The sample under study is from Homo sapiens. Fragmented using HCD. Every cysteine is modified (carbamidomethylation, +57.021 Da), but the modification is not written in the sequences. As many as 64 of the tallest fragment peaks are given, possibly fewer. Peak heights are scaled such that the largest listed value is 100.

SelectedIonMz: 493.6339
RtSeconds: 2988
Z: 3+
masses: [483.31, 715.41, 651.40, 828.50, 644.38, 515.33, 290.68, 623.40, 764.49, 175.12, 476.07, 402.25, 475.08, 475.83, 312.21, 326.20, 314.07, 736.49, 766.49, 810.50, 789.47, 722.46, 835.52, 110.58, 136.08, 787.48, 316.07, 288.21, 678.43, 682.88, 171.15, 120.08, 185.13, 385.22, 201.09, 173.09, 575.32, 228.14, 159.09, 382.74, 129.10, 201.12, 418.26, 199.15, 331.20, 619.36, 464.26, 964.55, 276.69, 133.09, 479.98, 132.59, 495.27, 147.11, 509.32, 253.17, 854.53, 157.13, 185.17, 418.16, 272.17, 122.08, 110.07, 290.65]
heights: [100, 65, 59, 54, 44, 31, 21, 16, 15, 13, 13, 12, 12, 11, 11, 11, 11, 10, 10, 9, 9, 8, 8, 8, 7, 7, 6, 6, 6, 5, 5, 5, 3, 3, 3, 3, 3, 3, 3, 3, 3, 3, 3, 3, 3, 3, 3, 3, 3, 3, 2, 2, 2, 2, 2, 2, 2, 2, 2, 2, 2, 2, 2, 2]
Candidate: LRVNPALAELNLR (0.99)
Elemental formula: C65H115N21O18
Precursor mass error: +4.7 ppm
Protein match: Ribonuclease inhibitor (RNH1, P13489)
Protein positions: 52-64
Taxon: Homo sapiens
Order taken from the database: L1-N4
Matched peaks: 175.12 [y1], 288.21 [y2], 402.25 [y3], 515.33 [y4], 644.38 [y5], 715.41 [y6], 828.50 [y7], 483.31 [b4], 290.68 [b5++], 651.40 [b6], 326.20 [b6++], 764.49 [b7], 382.74 [b7++], 835.52 [b8], 418.26 [b8++], 385.22 [y3-NH3], 253.17 [b2-NH3], 623.40 [a6], 736.49 [a7], 157.13 [internal AL-CO], 173.09 [internal AE-CO], 185.13 [internal AL], 201.09 [internal AE], 228.14 [internal LN]